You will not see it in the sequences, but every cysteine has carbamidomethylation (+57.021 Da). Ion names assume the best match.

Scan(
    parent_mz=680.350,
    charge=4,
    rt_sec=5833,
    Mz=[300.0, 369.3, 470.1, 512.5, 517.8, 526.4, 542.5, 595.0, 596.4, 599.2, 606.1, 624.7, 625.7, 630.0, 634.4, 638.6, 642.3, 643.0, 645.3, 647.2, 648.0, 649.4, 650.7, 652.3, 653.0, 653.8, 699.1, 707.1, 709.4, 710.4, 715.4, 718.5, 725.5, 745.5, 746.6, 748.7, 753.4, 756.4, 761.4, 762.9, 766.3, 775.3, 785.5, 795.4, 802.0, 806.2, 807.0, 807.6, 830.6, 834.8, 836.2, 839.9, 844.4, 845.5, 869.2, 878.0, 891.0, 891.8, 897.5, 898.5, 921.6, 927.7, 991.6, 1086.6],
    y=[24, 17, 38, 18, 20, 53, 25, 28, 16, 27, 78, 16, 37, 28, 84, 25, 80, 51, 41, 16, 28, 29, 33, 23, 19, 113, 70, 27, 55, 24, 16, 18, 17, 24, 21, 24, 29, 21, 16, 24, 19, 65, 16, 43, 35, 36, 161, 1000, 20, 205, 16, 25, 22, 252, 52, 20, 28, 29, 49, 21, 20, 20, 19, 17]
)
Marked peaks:
ion	m/z
b4	300.0
y6	709.4
y6 iso1	710.4
y16^2	834.8
y24^3	845.5
y17^2	891.0
y8	897.5
y8 iso1	898.5
Proposed peptide: GGANPGFHEAIGDVLSLSVSTPSHLQK
Certainty: high
Modifications: none
Chemical formula: C119H188N34O39
Monoisotopic mass: 2717.3773 Da
Share of listed intensity explained: 19%
Organism: Gallus gallus

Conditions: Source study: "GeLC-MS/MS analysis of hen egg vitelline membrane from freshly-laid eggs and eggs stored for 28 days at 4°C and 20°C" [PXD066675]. Sample origin: Gallus gallus. Proteins were proteolysed with trypsin. Spectrometer: LTQ Orbitrap Velos. MS2 resolution: low (0.5 m/z tolerance).